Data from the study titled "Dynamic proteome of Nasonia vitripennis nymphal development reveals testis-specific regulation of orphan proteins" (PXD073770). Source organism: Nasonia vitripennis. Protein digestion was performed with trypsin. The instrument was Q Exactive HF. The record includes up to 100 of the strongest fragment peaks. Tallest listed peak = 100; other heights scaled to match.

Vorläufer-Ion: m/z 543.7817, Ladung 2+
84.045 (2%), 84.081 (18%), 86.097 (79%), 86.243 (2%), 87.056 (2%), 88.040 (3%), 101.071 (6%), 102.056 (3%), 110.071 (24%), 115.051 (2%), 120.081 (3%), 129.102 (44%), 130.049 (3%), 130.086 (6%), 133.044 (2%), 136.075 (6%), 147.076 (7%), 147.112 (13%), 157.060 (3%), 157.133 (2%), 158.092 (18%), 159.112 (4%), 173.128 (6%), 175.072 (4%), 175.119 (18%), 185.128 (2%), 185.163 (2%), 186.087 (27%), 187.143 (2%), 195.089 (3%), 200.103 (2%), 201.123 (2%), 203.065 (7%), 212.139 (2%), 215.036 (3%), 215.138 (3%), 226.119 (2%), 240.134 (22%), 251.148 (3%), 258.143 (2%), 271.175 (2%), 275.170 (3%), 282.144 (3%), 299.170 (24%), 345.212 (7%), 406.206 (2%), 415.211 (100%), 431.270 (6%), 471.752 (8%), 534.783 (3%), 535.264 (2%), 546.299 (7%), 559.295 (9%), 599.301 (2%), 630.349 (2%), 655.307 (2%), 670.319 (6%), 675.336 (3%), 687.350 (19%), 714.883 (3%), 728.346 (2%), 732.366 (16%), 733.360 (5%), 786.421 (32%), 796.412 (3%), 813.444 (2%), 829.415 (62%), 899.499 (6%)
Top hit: GSLPGEDAGKR, 99%
PTMs: none; Molecular formula: C44H75N15O17; Calculated monoisotopic mass: 1085.5465 Da; Intensity explained: 54%; Backbone bonds with an ion: 7 of 10; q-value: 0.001; Neutral mass: 1085.549 Da
Marked peaks:
* 175.119 = y1
* 431.270 = y4
* 546.299 = y5
* 675.336 = y6
* 732.366 = y7
* 829.415 = y8
* 415.211 = y8^2
* 471.752 = y9^2
* 258.143 = b3
* 158.092 = y1-NH3
* 406.206 = y8-H2O^2
* 240.134 = b3-H2O
* 535.264 = p-NH3^2
* 173.128 = int. SL-CO
* 201.123 = int. SL
* 84.045 = E-H2O immonium
* 84.081 = K-NH3 immonium
* 86.097 = L/I immonium
* 88.040 = D immonium
* 102.056 = E immonium
Probably mixed in: NAIVQQQQR [z=2] - b2 186.087, b3 299.170, y4 559.295, y5 687.350, y6 786.421, y7 899.499